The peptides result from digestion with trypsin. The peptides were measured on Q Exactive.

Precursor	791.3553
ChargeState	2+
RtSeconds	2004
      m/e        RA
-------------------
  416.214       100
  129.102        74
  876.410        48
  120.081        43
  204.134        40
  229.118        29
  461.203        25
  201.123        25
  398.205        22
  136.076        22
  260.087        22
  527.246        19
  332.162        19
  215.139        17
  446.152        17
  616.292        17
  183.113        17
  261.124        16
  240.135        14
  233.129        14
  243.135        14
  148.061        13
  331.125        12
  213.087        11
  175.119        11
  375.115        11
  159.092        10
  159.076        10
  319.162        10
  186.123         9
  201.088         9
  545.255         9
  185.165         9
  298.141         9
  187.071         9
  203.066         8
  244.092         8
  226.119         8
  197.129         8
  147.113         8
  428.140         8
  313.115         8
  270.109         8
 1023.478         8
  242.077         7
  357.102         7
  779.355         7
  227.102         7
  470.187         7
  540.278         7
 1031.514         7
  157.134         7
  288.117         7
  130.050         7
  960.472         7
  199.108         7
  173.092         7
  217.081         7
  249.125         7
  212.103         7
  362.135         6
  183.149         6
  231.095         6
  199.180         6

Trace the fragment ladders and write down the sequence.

The precursor at m/z 791.3553, charge 2+, has a neutral mass of 1580.696 Da.

The y series goes from the C-terminus, and its starting value is water plus a proton (19.018):
y1 147.113: +128.095 = K
y2 204.134: +57.021 = G
y3 319.162: +115.028 = D
y4 416.214: +97.052 = P
y5 545.255: +129.041 = E
y6 616.292: +71.037 = A
y7 779.355: +163.063 = Y
y8 876.410: +97.055 = P
y9 1023.478: +147.068 = F
Mass difference, last y ion to MH+: 558.23 = an unread stretch

What the steps support is [558.23]FPYAEPDGK; they leave the rest open.

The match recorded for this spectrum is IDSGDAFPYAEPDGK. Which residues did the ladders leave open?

The gap of 558.23 is IDSGDA, calculated 558.229.
The peptide's calculated mass is 1580.699 Da.

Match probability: 0.99
Interpreted peaks:
| m/z | ion |
|---|---|
| 120.081 | Imm-F |
| 129.102 | y1-H2O |
| 136.076 | Imm-Y |
| 147.113 | y1 |
| 159.076 | int. DA-CO |
| 173.092 | int. AE-CO |
| 186.123 | y2-H2O |
| 187.071 | int. DA |
| 199.108 | int. EP-CO |
| 201.088 | int. AE |
| 201.123 | a2 |
| 203.066 | int. DS |
| 204.134 | y2 |
| 213.087 | int. PD |
| 227.102 | int. EP |
| 229.118 | b2 |
| 233.129 | int. PY-CO |
| 242.077 | int. DSG-H2O |
| 244.092 | int. GDA |
| 260.087 | int. DSG |
| 261.124 | int. PY |
| 270.109 | int. PDG |
| 298.141 | b3-H2O |
| 319.162 | y3 |
| 331.125 | int. SGDA |
| 332.162 | int. PYA |
| 375.115 | int. DSGD |
| 398.205 | y4-H2O |
| 416.214 | y4 |
| 461.203 | int. PYAE |
| 470.187 | b5-H2O |
| 527.246 | y5-H2O |
| 545.255 | y5 |
| 616.292 | y6 |
| 779.355 | y7 |
| 876.410 | y8 |
| 1023.478 | y9 |